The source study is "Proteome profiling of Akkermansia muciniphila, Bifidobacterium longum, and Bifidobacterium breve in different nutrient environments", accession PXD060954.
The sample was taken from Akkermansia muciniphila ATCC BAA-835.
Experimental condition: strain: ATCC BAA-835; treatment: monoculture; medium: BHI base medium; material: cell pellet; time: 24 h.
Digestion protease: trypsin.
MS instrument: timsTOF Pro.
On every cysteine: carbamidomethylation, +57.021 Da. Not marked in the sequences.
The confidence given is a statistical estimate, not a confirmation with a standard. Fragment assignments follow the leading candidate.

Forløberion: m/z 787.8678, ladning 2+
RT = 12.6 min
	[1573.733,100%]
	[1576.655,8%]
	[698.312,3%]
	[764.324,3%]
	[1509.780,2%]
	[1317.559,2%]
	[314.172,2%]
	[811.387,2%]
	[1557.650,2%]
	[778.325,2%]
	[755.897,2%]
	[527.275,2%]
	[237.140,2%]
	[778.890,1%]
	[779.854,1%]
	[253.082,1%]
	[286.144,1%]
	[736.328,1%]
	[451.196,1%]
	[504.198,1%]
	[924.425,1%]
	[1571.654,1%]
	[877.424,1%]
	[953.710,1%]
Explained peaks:
b6+	698.312
y8+	764.324
b7+	811.387
y9+	877.424
b8-H2O+	924.425
Call: FKGDSYIMGSAAN[Deamidated]GR (0.40)
Measured neutral mass: 1573.721 Da